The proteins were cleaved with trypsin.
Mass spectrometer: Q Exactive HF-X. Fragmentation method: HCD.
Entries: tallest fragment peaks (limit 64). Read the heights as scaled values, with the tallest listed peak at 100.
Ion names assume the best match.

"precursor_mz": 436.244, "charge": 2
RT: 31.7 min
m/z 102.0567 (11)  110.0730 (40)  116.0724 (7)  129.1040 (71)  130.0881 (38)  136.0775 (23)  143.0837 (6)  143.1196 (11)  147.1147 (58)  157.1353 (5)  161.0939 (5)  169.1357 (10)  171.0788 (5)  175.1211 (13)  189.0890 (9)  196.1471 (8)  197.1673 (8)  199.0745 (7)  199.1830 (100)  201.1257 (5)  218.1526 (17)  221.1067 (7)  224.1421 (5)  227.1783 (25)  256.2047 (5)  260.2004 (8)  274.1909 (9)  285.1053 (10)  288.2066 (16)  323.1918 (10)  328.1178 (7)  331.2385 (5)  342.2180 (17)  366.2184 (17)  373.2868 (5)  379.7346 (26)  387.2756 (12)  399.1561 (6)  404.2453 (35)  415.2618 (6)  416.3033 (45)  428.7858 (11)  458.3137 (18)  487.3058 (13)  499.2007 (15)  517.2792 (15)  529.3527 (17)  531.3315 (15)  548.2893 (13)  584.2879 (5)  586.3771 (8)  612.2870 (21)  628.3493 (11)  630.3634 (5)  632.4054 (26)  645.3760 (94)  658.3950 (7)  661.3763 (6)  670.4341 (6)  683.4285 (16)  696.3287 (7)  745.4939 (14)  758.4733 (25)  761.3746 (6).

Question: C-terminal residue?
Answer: K = lysine.

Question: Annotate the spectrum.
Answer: 110.0730 (imm(H)), 129.1040 (y1-H2O), 130.0881 (y1-NH3), 147.1147 (y1), 221.1067 (b2-CH4SO), 260.2004 (y2), 285.1053 (b2), 373.2868 (y3), 404.2453 (precursor-CH4SO^2), 499.2007 (b4), 548.2893 (b5-CH4SO), 612.2870 (b5), 661.3763 (b6-CH4SO)

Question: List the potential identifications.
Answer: HM[+15.9949]VDLIK
Reliability: 0.99
Other candidates: none close

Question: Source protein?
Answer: Lysine--tRNA ligase (lysS, A0AB35G1K0, Leuconostoc gelidum), residues 320 to 326; number of other genes with the same peptide: 1.